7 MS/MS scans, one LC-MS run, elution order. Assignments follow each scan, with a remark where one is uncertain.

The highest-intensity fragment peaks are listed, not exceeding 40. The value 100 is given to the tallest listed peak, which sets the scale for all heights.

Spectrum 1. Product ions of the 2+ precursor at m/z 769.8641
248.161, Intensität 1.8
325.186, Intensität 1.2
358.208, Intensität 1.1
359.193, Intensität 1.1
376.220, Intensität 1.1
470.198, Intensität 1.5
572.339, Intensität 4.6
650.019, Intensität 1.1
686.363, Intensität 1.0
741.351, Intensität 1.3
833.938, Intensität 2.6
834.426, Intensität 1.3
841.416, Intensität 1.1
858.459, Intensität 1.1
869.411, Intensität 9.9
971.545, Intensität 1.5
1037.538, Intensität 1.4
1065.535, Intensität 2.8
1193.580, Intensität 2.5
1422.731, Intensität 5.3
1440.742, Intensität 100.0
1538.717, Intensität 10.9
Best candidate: S[Phospho]REDLSAQPVQTK (prob. 99%)
Modifications: phosphorylation on S1
Bond coverage: 6 of 12
Interpreted peaks: y2 at 248.161, internal QPV at 325.186, y3-H2O at 358.208, y3-NH3 at 359.193, y3 at 376.220, b4-H3PO4 at 470.198, y5 at 572.339, y12 2+ at 686.363, b7-H3PO4 at 741.351, y8 at 858.459, b8-H3PO4 at 869.411, y9 at 971.545, b10-H3PO4 at 1065.535, b11-H3PO4 at 1193.580, prec at 1538.717

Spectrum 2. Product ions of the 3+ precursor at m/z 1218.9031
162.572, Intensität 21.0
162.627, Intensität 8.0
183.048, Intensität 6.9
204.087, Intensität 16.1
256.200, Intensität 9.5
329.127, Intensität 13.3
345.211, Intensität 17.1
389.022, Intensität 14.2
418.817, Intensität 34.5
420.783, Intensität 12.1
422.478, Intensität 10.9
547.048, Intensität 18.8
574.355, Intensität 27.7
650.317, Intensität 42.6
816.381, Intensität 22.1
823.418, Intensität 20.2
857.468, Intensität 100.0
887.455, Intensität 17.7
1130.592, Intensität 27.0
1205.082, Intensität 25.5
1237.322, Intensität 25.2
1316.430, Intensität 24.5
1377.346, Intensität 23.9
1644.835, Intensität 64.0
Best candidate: NMTVEQLWTGSPTS[Phospho]PTAEPSATSAATTPADTKPTK (prob. 30%); alternatively NMTVEQLWTGS[Phospho]PTSPTAEPSATSAATTPADTKPTK (prob. 20%)
Positional isomers that this scan does not fully resolve.
Interpreted peaks for the first candidate: b3-H2O at 329.127, y3 at 345.211, y5 at 574.355, b7 at 816.381, y8 at 857.468, y18 2+ at 887.455, y11 at 1130.592, y17 at 1644.835

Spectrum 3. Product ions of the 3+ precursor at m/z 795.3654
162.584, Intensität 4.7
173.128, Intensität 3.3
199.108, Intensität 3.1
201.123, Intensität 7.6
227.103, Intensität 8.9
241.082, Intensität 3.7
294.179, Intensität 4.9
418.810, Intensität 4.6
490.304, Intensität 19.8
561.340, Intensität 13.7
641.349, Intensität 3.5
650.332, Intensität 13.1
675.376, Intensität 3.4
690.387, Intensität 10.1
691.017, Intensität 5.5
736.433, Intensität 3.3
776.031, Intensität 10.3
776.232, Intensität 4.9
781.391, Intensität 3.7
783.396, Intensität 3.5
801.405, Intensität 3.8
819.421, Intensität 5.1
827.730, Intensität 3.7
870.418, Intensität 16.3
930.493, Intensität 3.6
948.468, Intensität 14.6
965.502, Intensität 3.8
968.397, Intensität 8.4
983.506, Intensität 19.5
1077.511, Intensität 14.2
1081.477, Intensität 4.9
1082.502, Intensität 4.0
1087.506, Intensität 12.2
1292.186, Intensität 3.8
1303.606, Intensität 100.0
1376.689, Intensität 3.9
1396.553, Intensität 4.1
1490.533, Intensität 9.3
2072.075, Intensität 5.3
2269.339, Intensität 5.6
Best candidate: ISDES[Phospho]LDKIPEEEEEAPVFK (prob. 95%)
Modifications: phosphorylation on S5
Bond coverage: 10 of 19
Interpreted peaks: a2 at 173.128, internal PE-CO at 199.108, b2 at 201.123, internal PE at 227.103, y2 at 294.179, y4 at 490.304, y5 at 561.340, y6 at 690.387, y7 at 819.421, b8-H3PO4 at 870.418, y8 at 948.468, b8 at 968.397, b9-H3PO4 at 983.506, y9 at 1077.511, b9 at 1081.477, y11 at 1303.606

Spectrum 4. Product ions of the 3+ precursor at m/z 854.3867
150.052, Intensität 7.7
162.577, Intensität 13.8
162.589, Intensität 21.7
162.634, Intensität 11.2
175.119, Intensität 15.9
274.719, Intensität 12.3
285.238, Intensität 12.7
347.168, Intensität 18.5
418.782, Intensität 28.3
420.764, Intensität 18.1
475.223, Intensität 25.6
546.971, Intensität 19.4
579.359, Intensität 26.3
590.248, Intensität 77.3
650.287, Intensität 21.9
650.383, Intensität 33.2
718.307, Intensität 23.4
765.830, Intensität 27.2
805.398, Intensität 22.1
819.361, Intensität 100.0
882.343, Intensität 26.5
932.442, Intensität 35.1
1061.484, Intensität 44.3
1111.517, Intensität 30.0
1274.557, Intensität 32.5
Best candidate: GLYAGATVLSS[Phospho]PSSEELTQDQGDR (prob. 60%); alternatively GLYAGATVLSSPS[Phospho]SEELTQDQGDR (prob. 15%); alternatively GLYAGATVLS[Phospho]SPSSEELTQDQGDR (prob. 5%); alternatively GLYAGATVLSSPSS[Phospho]EELTQDQGDR (prob. 5%)
Positional isomers that this scan does not fully resolve.
Interpreted peaks for the first candidate: y1 at 175.119, y3 at 347.168, y4 at 475.223, y5 at 590.248, y6 at 718.307, y14-H3PO4 2+ at 765.830, y7 at 819.361, y8 at 932.442, y9 at 1061.484

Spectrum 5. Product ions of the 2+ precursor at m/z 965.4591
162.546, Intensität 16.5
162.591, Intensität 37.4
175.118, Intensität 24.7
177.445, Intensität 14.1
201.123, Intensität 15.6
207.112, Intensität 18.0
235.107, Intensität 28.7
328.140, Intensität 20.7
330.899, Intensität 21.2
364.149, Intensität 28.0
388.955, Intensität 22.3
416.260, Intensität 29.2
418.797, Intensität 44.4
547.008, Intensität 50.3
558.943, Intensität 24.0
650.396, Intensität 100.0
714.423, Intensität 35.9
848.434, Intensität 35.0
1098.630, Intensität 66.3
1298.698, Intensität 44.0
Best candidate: YAELGMS[Phospho]PTSVQGLLQR (prob. 90%)
Modifications: phosphorylation on S7
Bond coverage: 6 of 16
Source protein: UPF0606 protein KIAA1549-like (LOC113048314, A0A6P6K1W0)
Protein positions: 1295-1311
Interpreted peaks: y1 at 175.118, a2 at 207.112, b2 at 235.107, b3 at 364.149, y3 at 416.260, y6 at 714.423, y10 at 1098.630

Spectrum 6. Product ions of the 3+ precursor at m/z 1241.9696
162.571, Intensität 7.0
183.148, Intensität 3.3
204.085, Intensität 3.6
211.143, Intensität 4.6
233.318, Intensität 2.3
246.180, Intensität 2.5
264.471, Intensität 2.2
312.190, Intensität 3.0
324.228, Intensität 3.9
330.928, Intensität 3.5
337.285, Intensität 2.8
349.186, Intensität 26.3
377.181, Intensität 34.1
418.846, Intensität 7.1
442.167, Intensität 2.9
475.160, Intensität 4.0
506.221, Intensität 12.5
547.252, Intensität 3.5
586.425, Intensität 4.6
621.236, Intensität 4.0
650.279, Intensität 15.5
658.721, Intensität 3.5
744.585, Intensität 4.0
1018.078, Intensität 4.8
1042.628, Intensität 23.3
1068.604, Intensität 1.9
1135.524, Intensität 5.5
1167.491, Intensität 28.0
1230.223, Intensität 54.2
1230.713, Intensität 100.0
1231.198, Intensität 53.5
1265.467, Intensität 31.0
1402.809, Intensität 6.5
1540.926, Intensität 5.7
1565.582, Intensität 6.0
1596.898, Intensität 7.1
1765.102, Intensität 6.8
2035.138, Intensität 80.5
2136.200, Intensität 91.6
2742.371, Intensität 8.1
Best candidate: [Gln->pyro-Glu]-QPS[Phospho]VEDGFDNIPLITPLEVGQLQQPFPDKVIVK (prob. 90%)
Modifications: cyclisation to pyroglutamate on the N-terminus and phosphorylation on S3
Bond coverage: 8 of 32
Source protein: Calcyon neuron-specific vesicular protein (caly, A0A6P6JCY9)
Protein positions: 49-81
Interpreted peaks: internal IP-CO at 183.148, internal IP at 211.143, y2 at 246.180, internal ITP at 312.190, internal IPL at 324.228, b4-H3PO4 at 377.181, b4 at 475.160, b5-H3PO4 at 506.221, y5 at 586.425, y18 2+ at 1018.078, y9 at 1042.628, y19 2+ at 1068.604, b11-H3PO4 at 1167.491, y22 2+ at 1230.223, b11 at 1265.467, y14 at 1596.898, y18 at 2035.138, y19 at 2136.200

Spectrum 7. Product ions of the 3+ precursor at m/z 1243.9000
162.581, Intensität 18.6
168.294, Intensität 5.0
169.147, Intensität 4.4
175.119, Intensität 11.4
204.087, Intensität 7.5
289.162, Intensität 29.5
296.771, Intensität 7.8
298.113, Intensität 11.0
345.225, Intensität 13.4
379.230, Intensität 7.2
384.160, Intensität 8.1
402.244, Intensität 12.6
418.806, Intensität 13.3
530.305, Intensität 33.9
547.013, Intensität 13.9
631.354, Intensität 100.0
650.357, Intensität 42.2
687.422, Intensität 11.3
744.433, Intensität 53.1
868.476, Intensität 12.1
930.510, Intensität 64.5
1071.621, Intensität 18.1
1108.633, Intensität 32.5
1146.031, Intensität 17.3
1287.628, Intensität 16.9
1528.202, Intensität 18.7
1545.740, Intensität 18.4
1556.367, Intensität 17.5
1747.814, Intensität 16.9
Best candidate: NNS[Phospho]LS[Phospho]PNNPLLNLVNSGLYEEDNQWITQINR (prob. 35%); alternatively NNSLS[Phospho]PNNPLLNLVNS[Phospho]GLYEEDNQWITQINR (prob. 30%); alternatively NNSLS[Phospho]PNNPLLNLVNSGLY[Phospho]EEDNQWITQINR (prob. 10%); alternatively NNS[Phospho]LSPNNPLLNLVNS[Phospho]GLYEEDNQWITQINR (prob. 5%)
Positional isomers that this scan does not fully resolve.
Source protein: N-terminal EF-hand calcium-binding protein 1 (necab1, A0A6P6RHN1)
Protein positions: 186-216
Interpreted peaks for the first candidate: y1 at 175.119, y2 at 289.162, b3-H3PO4 at 298.113, y3 at 402.244, y4 at 530.305, y5 at 631.354, y6 at 744.433, y7 at 930.510, y10 at 1287.628, y12 at 1545.740

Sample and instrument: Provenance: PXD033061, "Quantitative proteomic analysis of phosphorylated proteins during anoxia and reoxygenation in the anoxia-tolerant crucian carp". Sample organism: Carassius carassius. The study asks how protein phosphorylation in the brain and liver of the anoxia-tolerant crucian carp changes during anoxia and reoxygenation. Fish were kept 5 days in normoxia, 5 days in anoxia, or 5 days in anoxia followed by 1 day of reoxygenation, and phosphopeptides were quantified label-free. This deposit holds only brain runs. The proteins were cleaved with trypsin. Measurements were performed with Q Exactive as the instrument.